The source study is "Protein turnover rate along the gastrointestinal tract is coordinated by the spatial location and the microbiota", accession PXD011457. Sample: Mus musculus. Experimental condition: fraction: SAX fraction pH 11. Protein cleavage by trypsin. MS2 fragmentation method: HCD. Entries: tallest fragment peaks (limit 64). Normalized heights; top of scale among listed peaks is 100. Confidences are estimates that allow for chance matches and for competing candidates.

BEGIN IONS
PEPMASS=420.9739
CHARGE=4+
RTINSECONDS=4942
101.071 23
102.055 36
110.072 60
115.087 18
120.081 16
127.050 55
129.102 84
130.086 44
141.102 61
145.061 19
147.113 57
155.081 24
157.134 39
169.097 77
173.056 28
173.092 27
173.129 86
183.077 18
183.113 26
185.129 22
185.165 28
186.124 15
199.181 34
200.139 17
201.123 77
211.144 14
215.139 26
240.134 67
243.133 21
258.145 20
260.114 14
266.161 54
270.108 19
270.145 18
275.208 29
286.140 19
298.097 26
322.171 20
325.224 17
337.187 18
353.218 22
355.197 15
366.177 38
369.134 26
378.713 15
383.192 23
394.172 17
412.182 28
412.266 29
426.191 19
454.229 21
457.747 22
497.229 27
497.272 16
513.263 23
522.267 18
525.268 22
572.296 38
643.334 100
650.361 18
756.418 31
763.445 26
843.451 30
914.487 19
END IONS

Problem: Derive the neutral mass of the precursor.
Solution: Take the m/z, subtract 1.00728, multiply what remains by 4, and you get 1679.866 Da.

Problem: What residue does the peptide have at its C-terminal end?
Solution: Lysine, written K.

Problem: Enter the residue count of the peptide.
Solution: 16 residues.

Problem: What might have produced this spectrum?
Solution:
- GDLPAALEASIAC(cam)HKK - very strong, 99%

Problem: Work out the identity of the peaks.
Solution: 147.113 [y1 +K], 275.208 [y2 +K], 412.266 [y3 +H], 572.296 [y4 +C(cam)], 643.334 [y5 +A], 322.171 [y5++], 756.418 [y6 +I], 378.713 [y6++], 843.451 [y7 +S], 914.487 [y8 +A], 457.747 [y8++], 522.267 [y9++ +E], 173.056 [b2 +GD], 286.140 [b3 +L], 383.192 [b4 +P], 454.229 [b5 +A], 525.268 [b6 +A], 129.102 [y1-H2O], 130.086 [y1-NH3], 513.263 [y9-H2O++], 145.061 [a2], 258.145 [a3], 355.197 [a4], 497.272 [a6], 240.134 [internal PAA], 353.218 [internal LPAA], 369.134 [internal AC(cam)H], 426.191 [internal C(cam)HK], 497.229 [internal AC(cam)HK], 102.055 [immonium E], 110.072 [immonium H]

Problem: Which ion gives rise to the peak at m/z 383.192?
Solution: At m/z 383.192: b4, corresponding to the first 4 residues (GDLP), charge 1+.

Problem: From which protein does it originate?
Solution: Leucine-rich PPR motif-containing protein, mitochondrial (Lrpprc, Q6PB66), residues 835 to 850.